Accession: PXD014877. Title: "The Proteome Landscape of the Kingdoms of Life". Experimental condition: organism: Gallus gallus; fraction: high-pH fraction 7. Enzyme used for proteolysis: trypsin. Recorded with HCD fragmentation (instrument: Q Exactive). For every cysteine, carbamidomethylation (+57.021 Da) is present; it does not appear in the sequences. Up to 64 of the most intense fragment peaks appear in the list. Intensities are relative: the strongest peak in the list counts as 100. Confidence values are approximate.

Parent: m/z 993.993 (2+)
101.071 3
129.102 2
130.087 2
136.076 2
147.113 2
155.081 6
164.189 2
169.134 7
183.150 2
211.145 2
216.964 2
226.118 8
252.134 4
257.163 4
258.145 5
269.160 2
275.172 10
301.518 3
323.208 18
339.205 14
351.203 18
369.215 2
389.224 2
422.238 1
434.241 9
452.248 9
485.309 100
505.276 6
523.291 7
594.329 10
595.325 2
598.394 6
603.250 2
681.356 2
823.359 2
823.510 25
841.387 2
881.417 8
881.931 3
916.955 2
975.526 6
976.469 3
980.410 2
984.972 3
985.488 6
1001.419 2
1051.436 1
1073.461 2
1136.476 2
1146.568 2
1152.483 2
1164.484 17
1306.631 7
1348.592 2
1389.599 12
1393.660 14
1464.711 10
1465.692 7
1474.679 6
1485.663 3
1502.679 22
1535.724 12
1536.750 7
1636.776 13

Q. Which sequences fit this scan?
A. PGPVTAASCCYPQIPLQK, probability 99%

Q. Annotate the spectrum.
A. 101.071 -> imm. Q, 129.102 -> y1-H2O, 130.087 -> y1-NH3, 136.076 -> imm. Y, 147.113 -> y1, 155.081 -> b2, 183.150 -> internal IP-CO, 211.145 -> internal IP, 226.118 -> internal PQ, 252.134 -> b3, 257.163 -> y2-H2O, 258.145 -> y2-NH3, 275.172 -> y2, 323.208 -> a4, 339.205 -> internal PQI, 351.203 -> b4, 369.215 -> internal PVTA, 434.241 -> b5-H2O, 452.248 -> b5, 485.309 -> y4, 505.276 -> b6-H2O, 523.291 -> b6, 594.329 -> b7, 598.394 -> y5, 681.356 -> b8, 823.510 -> y7, 841.387 -> b9, 916.955 -> y16^2+, 985.488 -> p-NH3^2+, 1001.419 -> b10, 1164.484 -> b11, 1306.631 -> y10, 1389.599 -> b13, 1393.660 -> y11, 1464.711 -> y12, 1474.679 -> a14, 1485.663 -> b14-NH3, 1502.679 -> b14, 1535.724 -> y13, 1636.776 -> y14

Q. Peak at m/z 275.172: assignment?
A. The signal at m/z 275.172 corresponds to y2, namely the last 2 residues (QK), charge 1+.

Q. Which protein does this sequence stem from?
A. ATP-dependent RNA helicase (DDX51, A0A8V1A5D6, Gallus gallus), residues 417 to 434.

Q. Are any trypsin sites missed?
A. It has none.

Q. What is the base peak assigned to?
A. That's y4 at m/z 485.309, in other words the last 4 residues (PLQK), charge 1+.